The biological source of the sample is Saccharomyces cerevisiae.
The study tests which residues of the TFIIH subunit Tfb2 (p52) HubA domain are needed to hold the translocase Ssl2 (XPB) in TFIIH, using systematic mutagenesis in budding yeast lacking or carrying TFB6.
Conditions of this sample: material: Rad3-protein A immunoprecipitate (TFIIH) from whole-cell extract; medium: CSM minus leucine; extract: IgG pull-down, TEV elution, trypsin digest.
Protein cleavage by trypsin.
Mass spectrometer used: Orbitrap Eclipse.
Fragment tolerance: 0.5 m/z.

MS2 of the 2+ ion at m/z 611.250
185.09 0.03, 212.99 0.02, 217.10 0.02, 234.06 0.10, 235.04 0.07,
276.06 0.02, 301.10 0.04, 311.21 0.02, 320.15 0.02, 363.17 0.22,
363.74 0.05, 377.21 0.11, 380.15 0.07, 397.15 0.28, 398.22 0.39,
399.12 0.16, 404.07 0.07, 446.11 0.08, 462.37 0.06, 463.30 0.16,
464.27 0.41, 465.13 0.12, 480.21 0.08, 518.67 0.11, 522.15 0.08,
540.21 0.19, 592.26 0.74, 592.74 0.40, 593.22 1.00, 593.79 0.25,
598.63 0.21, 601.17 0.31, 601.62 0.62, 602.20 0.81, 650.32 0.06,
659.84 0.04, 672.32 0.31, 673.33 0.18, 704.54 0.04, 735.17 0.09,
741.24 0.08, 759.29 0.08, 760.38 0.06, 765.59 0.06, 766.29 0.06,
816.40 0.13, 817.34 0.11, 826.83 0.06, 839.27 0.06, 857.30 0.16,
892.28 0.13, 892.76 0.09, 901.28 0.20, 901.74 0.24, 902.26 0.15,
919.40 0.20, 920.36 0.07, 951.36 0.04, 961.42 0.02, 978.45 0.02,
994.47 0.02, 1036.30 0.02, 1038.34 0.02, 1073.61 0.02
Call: M[Oxidation]STEYSADSSK
ID confidence: 0.90
Intensity explained: 11%; Bonds covered: 2 of 10; Protein: RQC trigger complex helicase SLH1 (SLH1, P53327); Residues: 1-11; Protein's organism: Saccharomyces cerevisiae
Fragment annotation:
precursor-H2O 2+: 602.20
b8: 901.28
y2: 234.06